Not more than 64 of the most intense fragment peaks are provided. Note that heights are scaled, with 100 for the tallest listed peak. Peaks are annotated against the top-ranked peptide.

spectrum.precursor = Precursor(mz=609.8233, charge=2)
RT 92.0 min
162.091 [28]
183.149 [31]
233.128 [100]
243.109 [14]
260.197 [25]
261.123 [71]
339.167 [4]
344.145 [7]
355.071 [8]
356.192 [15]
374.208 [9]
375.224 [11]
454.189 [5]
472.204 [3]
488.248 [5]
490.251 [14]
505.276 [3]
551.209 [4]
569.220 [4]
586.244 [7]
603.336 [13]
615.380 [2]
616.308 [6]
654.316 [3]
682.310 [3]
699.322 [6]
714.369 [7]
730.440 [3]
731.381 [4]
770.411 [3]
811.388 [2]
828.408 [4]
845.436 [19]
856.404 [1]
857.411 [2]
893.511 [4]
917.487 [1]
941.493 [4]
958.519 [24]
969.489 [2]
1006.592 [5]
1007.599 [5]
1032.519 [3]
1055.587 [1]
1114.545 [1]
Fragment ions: 260.197 = y2 +IK, 375.224 = y3 +D, 490.251 = y4 +D, 603.336 = y5 +I, 845.436 = y7 +NQ, 958.519 = y8 +L, 261.123 = b2 +(+26.02)-YA, 374.208 = b3 +L, 488.248 = b4 +N, 616.308 = b5 +Q, 714.369 = y6-NH3, 828.408 = y7-NH3, 941.493 = y8-NH3, 162.091 = a1, 233.128 = a2, 243.109 = internal NQ, 344.145 = internal IDD, 356.192 = internal LNQ, 472.204 = internal QIDD
Call: (+26.02)-YALNQIDDIK [0.80]; else anything else [0.20]
Measured neutral mass: 1217.632 Da

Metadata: Organism(s): Salmo salar. Sample conditions: material: blood plasma. The proteins had been digested by trypsin. The measurements were made on Q Exactive.